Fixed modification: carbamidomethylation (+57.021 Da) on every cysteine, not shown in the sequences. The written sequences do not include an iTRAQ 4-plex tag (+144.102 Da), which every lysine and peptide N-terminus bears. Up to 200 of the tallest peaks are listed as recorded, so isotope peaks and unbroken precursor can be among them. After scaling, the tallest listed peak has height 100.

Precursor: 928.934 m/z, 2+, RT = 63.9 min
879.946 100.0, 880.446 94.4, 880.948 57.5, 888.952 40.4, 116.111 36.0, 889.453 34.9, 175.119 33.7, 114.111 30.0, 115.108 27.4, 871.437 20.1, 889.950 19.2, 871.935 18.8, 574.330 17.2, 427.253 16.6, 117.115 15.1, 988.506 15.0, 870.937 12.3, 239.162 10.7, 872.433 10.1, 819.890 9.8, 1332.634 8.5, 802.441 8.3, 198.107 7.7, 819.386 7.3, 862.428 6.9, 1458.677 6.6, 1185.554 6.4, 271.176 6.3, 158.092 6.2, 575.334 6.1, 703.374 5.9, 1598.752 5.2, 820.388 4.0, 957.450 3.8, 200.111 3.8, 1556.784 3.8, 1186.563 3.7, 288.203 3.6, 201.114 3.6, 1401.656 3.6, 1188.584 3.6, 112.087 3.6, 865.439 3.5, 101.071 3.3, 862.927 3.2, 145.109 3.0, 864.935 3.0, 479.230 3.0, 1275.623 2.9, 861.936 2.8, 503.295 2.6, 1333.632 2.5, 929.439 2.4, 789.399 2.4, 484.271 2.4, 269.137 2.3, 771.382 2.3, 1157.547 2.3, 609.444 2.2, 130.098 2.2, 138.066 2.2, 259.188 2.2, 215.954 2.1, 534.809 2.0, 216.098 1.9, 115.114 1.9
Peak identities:
| m/z | ion |
|---|---|
| 175.119 | y1 +R |
| 288.203 | y2 +L |
| 503.295 | y4 +SQ |
| 574.330 | y5 +A |
| 703.374 | y6 +E |
| 802.441 | y7 +V |
| 988.506 | y9 +GE |
| 1188.584 | y11 +AE |
| 1275.623 | y12 +S |
| 1332.634 | y13 +G |
| 158.092 | y1-NH3 |
| 271.176 | y2-NH3 |
| 1401.656 | y14-H3PO4 |
| 1458.677 | y15-H3PO4 |
| 427.253 | b3-H3PO4 |
| 484.271 | b4-H3PO4 |
| 771.382 | b7-H3PO4 |
| 957.450 | b9-H3PO4 |
| 479.230 | b9-H3PO4 2+ |
| 1185.554 | b11-H3PO4 |
| 879.946 | precursor-H3PO4 2+ |
| 216.098 | internal SQ |
| 101.071 | Imm-Q |
| 112.087 | Imm-R-NH3 |
| 145.109 | whole tag |
| 114.111 | reporter |
| 115.108 | reporter |
| 115.114 | reporter |
| 116.111 | reporter |
| 117.115 | reporter |
| 575.334 | y5 isotope |
| 880.446 | precursor-H3PO4 2+ isotope |
| 880.948 | precursor-H3PO4 2+ 2nd isotope |
| 1186.563 | b11-H3PO4 isotope |
| 1333.632 | y13 isotope |
Putative peptide: RGS(ph)GSAEGEVEASQLR
Estimated probability: 0.99
Molecular formula: C68[13C]3H122N24[15N]O31P; Monoisotopic mass: 1855.8547 Da; Share of listed intensity explained: 68%; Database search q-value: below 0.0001; Protein: Transmembrane protein 40 (Tmem40, Q4FJU9); Species: Mus musculus; Measured neutral mass: 1855.853 Da

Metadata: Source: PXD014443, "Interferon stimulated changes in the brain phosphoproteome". This sample is of Mus musculus origin. The study asks how type I interferon (IFN-α) changes protein phosphorylation in the brain. Primary mouse microglia and astrocytes were treated with IFN-α for 0, 5, 15 and 30 min, and cerebella of transgenic GIFN39 mice with brain-targeted IFN-α production were compared with wild-type mice. Conditions were multiplexed with isobaric labels, and peptides were split into phospho-enriched and non-phosphorylated populations with HILIC fractionation. Conditions of this sample: material: primary astrocytes; extract: singly phosphorylated peptides; fraction: 2. Digestion protease: trypsin. MS instrument: Q Exactive.